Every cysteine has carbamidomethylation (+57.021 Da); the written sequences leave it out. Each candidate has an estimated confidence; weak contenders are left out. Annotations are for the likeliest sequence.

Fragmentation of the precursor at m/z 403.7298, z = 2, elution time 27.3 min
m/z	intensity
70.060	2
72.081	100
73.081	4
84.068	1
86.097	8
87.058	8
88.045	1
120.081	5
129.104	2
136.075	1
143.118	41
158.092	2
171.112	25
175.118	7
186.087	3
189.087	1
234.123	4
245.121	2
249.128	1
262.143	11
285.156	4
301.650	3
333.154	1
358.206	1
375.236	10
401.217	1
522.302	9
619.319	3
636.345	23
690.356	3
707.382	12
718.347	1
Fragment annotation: y(1) 175.118, y(3) 375.236, y(4) 522.302, y(5) 636.345, y(6) 707.382, b(2) 171.112, b(3) 285.156, y(1)-NH3 158.092, y(2)-NH3 245.121, y(3)-NH3 358.206, y(5)-NH3 619.319, y(6)-NH3 690.356, a(2) 143.118, AN internal 186.087, ANF internal 333.154, Imm-V 72.081, Imm-L/I 86.097, Imm-F 120.081
Sequence: VANFLSR (99%)
Calculated mass: 805.4446 Da
Mass error: +0.5 ppm
Bonds covered: 5 of 6
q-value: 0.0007

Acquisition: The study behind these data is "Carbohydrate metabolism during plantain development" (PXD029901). Source organism: Musa AAB Group. Sample conditions: material: fruit pulp; extract: phenol extraction, ammonium acetate precipitation, tryptic digest. enzyme=trypsin. Acquired on Q Exactive.